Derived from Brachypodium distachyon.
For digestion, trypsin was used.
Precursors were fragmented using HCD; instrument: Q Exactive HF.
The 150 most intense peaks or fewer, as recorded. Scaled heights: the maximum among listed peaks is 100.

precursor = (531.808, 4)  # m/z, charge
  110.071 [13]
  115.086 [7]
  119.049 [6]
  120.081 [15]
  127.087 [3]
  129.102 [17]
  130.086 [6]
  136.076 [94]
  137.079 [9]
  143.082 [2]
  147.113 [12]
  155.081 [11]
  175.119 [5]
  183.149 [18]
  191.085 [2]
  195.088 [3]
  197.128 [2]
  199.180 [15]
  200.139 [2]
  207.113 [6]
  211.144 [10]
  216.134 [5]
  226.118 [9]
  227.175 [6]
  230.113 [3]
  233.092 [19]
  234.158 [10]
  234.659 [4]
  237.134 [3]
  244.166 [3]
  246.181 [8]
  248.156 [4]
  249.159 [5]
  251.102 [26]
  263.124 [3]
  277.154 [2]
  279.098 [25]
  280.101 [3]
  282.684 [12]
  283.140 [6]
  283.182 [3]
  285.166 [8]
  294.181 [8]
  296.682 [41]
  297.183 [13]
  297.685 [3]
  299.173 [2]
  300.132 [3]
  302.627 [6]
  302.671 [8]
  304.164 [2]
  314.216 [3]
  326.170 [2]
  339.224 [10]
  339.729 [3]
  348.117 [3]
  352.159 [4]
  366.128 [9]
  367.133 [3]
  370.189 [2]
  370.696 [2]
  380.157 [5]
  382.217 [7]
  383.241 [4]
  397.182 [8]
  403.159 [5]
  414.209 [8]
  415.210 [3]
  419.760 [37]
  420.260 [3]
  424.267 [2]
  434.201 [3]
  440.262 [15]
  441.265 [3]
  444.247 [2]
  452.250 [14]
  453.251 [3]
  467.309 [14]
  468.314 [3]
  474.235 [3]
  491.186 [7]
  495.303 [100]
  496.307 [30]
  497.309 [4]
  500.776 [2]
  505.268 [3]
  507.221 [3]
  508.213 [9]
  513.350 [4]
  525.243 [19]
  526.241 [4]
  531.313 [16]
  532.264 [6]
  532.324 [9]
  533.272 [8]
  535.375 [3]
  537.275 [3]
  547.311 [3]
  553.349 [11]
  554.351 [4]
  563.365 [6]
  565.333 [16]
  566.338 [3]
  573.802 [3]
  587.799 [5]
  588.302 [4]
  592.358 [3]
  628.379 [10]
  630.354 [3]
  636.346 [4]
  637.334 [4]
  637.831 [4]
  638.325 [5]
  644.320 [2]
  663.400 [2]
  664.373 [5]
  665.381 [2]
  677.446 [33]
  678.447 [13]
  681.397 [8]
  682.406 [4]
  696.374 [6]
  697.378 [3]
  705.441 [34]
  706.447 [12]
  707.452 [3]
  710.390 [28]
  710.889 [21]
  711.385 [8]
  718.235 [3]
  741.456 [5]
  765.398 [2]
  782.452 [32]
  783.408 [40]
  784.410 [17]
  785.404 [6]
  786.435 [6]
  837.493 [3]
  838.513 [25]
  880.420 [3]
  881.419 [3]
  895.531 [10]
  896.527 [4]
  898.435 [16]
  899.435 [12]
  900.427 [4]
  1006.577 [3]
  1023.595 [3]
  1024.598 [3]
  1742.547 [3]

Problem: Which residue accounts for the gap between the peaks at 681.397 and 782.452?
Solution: Between the peaks lies a gap of 101.055, matching threonine (T), for which the residue mass is 101.048.

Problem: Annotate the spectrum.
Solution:
110.071 → imm(H)
129.102 → y1-H2O
130.086 → y1-NH3
147.113 → y1
226.118 → internal PGA
246.181 → y2
248.156 → b5++
283.140 → internal PGAG
285.166 → b3
296.682 → b6++
297.183 → b6++ isotope
297.685 → b6++ 2nd isotope
299.173 → internal QLG
300.132 → internal GNQ
382.217 → b4
383.241 → y3
397.182 → internal PGAGN
424.267 → internal GRPI
440.262 → y4
441.265 → y4 isotope
467.309 → a5
468.314 → a5 isotope
495.303 → b5
496.307 → b5 isotope
497.309 → b5 2nd isotope
525.243 → internal PGAGNQ
553.349 → y5
554.351 → y5 isotope
592.358 → b6
664.373 → y6-NH3
665.381 → y6-NH3 isotope
677.446 → a7
678.447 → a7 isotope
681.397 → y6
682.406 → y6 isotope
705.441 → b7
706.447 → b7 isotope
707.452 → b7 2nd isotope
710.390 → y14++
710.889 → y14++ isotope
711.385 → y14++ 2nd isotope
782.452 → y7
786.435 → b16++
895.531 → y8
896.527 → y8 isotope
1006.577 → y9-NH3
1023.595 → y9
1024.598 → y9 isotope

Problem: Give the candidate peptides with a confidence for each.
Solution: AGRPIPIPGAGNQITQLGHVK (confidence 99%)